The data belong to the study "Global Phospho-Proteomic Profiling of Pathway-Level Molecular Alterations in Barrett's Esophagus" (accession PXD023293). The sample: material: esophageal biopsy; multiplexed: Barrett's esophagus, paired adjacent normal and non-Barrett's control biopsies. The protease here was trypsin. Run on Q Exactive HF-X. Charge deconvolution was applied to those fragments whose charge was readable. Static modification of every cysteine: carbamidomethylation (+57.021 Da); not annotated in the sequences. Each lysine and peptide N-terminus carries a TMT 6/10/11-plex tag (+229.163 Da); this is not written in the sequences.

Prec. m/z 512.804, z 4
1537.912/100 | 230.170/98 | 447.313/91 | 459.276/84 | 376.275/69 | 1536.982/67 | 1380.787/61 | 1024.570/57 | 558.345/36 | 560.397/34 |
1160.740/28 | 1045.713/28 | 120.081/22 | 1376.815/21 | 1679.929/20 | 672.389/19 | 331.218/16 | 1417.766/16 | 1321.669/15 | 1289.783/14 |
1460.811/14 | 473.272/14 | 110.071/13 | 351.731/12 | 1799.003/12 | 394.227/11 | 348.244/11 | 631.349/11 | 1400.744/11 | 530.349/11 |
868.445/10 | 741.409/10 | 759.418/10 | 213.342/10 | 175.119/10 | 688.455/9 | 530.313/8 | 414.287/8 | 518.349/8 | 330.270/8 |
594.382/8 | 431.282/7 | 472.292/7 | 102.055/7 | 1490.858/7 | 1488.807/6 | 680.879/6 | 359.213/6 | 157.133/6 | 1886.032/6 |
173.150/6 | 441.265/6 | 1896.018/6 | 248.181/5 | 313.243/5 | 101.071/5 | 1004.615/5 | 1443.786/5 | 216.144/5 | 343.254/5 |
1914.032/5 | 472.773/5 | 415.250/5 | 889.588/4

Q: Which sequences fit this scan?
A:
1. TQVNSEDKGALAK	0.99

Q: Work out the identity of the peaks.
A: 376.275 y1, 447.313 y2, 560.397 y3, 688.455 y5, 1045.713 y6, 1160.740 y7, 1289.783 y8, 1376.815 y9, 1490.858 y10, 331.218 b1, 459.276 b2, 558.345 b3, 672.389 b4, 759.418 b5, 680.879 b8++, 1417.766 b9, 1488.807 b10, 441.265 b2-H2O, 741.409 b5-H2O, 1400.744 b9-NH3, 431.282 a2, 530.349 a3, 1460.811 a10, 530.313 int. DKG, 101.071 imm Q, 102.055 imm E, 230.170 intact tag

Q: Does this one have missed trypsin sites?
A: 1, after K8.

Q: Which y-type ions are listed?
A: y1, y2, y3, y5, y6, y7, y8, y9 and y10.